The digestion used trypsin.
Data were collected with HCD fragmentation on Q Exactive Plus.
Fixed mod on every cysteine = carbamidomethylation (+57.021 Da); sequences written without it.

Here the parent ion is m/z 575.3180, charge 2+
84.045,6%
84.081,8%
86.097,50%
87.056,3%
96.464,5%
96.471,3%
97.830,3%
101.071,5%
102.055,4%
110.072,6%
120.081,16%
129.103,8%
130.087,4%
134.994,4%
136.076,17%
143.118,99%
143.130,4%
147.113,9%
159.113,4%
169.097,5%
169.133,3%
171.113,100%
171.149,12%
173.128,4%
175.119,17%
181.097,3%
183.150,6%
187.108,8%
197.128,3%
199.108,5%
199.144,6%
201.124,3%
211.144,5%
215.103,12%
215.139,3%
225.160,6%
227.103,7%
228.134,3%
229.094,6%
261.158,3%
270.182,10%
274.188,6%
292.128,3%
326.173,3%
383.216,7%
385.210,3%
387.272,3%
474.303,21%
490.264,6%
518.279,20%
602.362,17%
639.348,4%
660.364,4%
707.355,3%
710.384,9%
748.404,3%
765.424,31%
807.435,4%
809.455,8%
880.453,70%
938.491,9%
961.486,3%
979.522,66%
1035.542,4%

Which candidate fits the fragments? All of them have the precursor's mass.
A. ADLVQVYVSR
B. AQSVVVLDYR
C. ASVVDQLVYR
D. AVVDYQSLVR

Answer D: AVVDYQSLVR. b and y ions that find a matching peak: 1 for A, 1 for B, 1 for C and 13 for D.

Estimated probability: 0.99
Interpreted peaks:
imm. Q-NH3: 84.045
imm. L/I: 86.097
imm. Q: 101.071
imm. Y: 136.076
a2: 143.118
b2: 171.113
internal VV-CO: 171.149
internal SL-CO: 173.128
y1: 175.119
internal VD-CO: 187.108
internal VV: 199.144
internal SL: 201.124
internal VD: 215.103
b3: 270.182
y2: 274.188
internal YQ: 292.128
y6²⁺: 383.216
b4: 385.210
y3: 387.272
y4: 474.303
y8²⁺: 490.264
y5: 602.362
y6-NH3: 748.404
y6: 765.424
y7: 880.453
y8: 979.522